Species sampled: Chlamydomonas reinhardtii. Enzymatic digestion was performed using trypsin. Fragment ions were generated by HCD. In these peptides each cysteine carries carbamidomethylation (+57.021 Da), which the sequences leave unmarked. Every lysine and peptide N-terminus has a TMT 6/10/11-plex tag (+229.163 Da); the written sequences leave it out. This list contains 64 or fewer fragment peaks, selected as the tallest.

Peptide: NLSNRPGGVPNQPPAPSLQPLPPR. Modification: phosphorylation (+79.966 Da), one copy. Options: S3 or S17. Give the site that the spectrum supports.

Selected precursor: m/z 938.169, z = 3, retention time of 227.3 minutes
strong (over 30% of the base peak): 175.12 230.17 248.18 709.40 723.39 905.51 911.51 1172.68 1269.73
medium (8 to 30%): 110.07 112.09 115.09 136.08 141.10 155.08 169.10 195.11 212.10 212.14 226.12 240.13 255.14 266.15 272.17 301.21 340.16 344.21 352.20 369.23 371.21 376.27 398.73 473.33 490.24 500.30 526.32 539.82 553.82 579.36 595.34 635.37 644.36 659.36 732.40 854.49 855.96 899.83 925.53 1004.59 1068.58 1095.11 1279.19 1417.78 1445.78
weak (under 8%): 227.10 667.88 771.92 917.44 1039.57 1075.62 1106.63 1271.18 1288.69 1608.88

S3, not S17, is consistent with y12++ at 635.37, y11 at 1172.68 and y12 at 1269.73. S3 is the modified position, so the peptide reads NLS[Phospho]NRPGGVPNQPPAPSLQPLPPR.

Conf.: high
Marked peaks: 175.12 (y1), 272.17 (y2), 369.23 (y3), 579.36 (y5), 1004.59 (y9), 1075.62 (y10), 1172.68 (y11), 1269.73 (y12), 635.37 (y12++), 1608.88 (y15), 911.51 (y18++), 1095.11 (y21++), 344.21 (b1), 255.14 (y2-NH3), 352.20 (y3-NH3), 526.32 (b3-H3PO4), 398.73 (b5-H3PO4++), 1106.63 (b9-H3PO4), 553.82 (b9-H3PO4++), 659.36 (b11-H3PO4++), 1445.78 (b12-H3PO4), 723.39 (b12-H3PO4++), 771.92 (b13-H3PO4++), 855.96 (b15-H3PO4++), 1068.58 (b19-H3PO4++), 905.51 (p-H3PO4+++), 141.10 (internal-PA-CO), 155.08 (internal-PG), 169.10 (internal-PA), 195.11 (internal-PP), 212.10 (internal-PN), 226.12 (internal-QP), 266.15 (internal-PPA), 340.16 (internal-PNQ), 112.09 (Imm-R-NH3), 230.17 (whole tag)